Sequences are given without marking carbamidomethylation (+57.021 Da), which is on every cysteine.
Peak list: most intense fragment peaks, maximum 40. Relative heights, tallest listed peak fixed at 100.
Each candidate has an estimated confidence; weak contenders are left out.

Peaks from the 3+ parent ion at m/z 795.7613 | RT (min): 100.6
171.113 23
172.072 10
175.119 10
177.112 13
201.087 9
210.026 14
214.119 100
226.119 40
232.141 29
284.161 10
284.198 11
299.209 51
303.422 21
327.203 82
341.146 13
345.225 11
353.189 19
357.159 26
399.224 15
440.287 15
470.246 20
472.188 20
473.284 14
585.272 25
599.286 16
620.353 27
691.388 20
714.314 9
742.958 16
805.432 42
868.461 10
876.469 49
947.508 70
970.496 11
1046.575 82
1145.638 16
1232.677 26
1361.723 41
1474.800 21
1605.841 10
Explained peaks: 175.119 is y1 +R, 232.141 is y2 +G, 345.225 is y3 +I, 473.284 is y4 +Q, 620.353 is y5 +F, 691.388 is y6 +A, 805.432 is y7 +N, 876.469 is y8 +A, 947.508 is y9 +A, 1046.575 is y10 +V, 1145.638 is y11 +V, 1232.677 is y12 +S, 1361.723 is y13 +E, 1474.800 is y14 +I, 1605.841 is y15 +M, 214.119 is b2 +(+43.01)-LG, 327.203 is b3 +L, 440.287 is b4 +L, 299.209 is a3, 171.113 is internal GL, 226.119 is internal PQ, 284.198 is internal GLL, 341.146 is internal DPQ, 357.159 is internal PQM, 399.224 is internal GLLD, 470.246 is internal PQMI, 472.188 is internal DPQM, 599.286 is internal PQMIE
Top hit: (+43.01)-LGLLDPQMIESVVAANAFQIGR, very likely, 85%
PTMs: carbamylation on the N-terminus
Formula: C105H173N29O32S
Calculated monoisotopic mass: 2384.2522 Da
Precursor error: +4.1 ppm
Explained intensity: 84%
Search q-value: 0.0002
Protein match: SWIM-type domain-containing protein (NITINOP_0885, A0A0S4KU10)
Residues: 12-33
Species: Candidatus Nitrospira
Measured neutral mass: 2384.262 Da

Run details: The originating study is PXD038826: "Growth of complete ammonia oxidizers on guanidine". In terms of species, the sample is from Candidatus Nitrospira inopinata. Proteolysis: trypsin. MS instrument: Q Exactive HF | fragmentation: HCD.